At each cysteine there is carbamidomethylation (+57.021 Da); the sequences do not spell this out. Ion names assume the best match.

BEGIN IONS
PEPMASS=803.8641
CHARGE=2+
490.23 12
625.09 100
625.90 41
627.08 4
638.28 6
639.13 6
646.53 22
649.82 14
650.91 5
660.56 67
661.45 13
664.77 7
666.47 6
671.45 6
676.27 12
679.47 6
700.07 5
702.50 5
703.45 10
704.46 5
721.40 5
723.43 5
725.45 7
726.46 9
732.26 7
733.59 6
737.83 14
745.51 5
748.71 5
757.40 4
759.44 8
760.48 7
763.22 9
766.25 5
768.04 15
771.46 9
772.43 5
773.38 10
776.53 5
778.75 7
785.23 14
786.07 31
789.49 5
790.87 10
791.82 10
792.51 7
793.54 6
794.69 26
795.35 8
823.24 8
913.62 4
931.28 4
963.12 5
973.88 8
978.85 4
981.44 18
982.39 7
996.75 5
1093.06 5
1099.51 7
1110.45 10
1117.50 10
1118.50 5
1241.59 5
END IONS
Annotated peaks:
490.23: y4
676.27: y6
981.44: y9
1110.45: y10
1117.50: b10
766.25: b7-H2O
1099.51: b10-H2O
794.69: precursor-H2O(2+)
982.39: y9 13C
1118.50: b10 13C
Peptide matches:
#1 YYGLEGTFGEPM(+15.99)AR, probable
Mods: oxidation on M12
Mass error: +0.2 ppm
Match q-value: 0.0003
Protein: Purple acid phosphatase (KP509_26G024200, A0A8T2RKJ9)
Location: 493-506
Species: Ceratopteris richardii
Neutral mass: 1605.714 Da
Stretches of unproven order: Y1-L4, G6-F8, G9-E10, P11-R14

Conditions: Taxon: Ceratopteris richardii. Sample conditions: run type: fraction series; material: frond extract; extract: native extract, size exclusion chromatography. Enzyme used for proteolysis: trypsin. The experiment used Orbitrap Fusion as its mass spectrometer. Low-resolution MS/MS; allow 0.5 m/z on fragment masses.